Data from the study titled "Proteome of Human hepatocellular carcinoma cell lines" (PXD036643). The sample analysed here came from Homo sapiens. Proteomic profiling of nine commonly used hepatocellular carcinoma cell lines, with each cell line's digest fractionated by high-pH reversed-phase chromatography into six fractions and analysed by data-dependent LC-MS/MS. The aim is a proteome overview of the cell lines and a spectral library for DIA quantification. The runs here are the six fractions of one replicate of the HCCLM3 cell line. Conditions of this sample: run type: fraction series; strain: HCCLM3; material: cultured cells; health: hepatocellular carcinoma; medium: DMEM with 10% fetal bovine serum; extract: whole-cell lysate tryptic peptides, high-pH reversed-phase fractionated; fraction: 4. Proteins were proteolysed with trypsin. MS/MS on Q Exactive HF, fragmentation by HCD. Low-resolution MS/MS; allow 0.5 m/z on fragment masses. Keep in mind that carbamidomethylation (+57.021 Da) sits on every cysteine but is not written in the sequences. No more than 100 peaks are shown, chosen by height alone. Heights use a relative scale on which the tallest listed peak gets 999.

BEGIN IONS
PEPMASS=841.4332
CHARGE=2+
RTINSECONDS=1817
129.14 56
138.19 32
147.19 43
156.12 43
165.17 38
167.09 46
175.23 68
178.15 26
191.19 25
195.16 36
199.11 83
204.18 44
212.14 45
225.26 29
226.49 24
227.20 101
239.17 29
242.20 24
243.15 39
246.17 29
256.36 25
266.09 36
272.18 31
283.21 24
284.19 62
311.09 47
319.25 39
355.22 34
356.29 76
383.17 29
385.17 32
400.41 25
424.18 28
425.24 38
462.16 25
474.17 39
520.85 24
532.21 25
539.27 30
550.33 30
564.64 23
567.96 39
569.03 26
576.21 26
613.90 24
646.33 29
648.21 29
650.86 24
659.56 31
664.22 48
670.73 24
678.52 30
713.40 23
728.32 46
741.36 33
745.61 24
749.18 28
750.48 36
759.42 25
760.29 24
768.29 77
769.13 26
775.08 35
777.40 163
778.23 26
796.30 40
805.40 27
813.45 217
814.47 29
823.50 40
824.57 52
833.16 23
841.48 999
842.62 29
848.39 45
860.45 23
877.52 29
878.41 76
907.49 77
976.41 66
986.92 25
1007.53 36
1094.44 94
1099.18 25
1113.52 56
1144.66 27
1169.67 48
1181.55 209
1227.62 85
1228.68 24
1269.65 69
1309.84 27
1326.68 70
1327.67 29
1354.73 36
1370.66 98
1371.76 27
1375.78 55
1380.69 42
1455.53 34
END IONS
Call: no reliable match